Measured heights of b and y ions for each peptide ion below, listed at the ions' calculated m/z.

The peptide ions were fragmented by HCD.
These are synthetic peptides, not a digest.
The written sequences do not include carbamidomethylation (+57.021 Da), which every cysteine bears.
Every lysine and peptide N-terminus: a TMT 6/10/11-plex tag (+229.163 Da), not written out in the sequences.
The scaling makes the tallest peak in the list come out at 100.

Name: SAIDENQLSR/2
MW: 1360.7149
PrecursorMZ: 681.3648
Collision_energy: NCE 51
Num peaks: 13
175.119 67 y1
262.151 18 y2
317.202 63 b1
375.235 9 y3
388.239 92 b2
501.323 37 b3
503.294 5 y4
616.350 100 b4
617.337 24 y5
745.393 24 b5
746.379 19 y6
859.436 9 b6
861.406 3 y7

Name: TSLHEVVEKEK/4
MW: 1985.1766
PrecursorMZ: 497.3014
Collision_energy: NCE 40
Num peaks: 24
288.197 2 y3(3+)
331.218 4 b1
334.700 59 b4(2+)
376.276 63 y1
399.221 68 b5(2+)
418.250 68 b2
431.792 33 y3(2+)
440.271 4 y7(3+)
448.756 10 b6(2+)
485.957 6 y8(3+)
496.313 52 y4(2+)
505.318 23 y2
531.334 45 b3
545.847 100 y5(2+)
562.811 2 b8(2+)
595.381 74 y6(2+)
659.903 72 y7(2+)
668.393 19 b4
728.432 7 y8(2+)
797.435 9 b5
862.576 4 y3
896.504 3 b6
991.619 5 y4
1090.687 3 y5

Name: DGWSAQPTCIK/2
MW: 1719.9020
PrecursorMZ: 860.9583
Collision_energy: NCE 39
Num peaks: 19
345.197 75 b1
376.276 100 y1
402.219 56 b2
424.249 1 y5(2+)
489.360 29 y2
588.298 43 b3
649.390 26 y3
675.330 52 b4
746.367 41 b5
750.438 10 y4
847.491 83 y5
874.426 56 b6
971.478 1 b7
975.549 5 y6
1046.587 6 y7
1072.526 3 b8
1133.619 7 y8
1232.557 3 b9
1376.719 2 y10

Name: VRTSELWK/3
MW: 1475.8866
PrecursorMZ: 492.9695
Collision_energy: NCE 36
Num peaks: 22
243.174 13 b2(2+)
281.681 4 y2(2+)
293.697 4 b3(2+)
329.239 6 b1
337.213 6 b4(2+)
338.223 2 y3(2+)
376.276 94 y1
401.735 48 b5(2+)
402.744 5 y4(2+)
458.277 14 b6(2+)
485.340 1 b2
551.316 12 b7(2+)
562.355 100 y2
574.835 3 y7(2+)
673.419 2 b4
675.439 33 y3
802.462 23 b5
804.482 9 y4
891.514 8 y5
915.546 15 b6
992.561 7 y6
1101.625 8 b7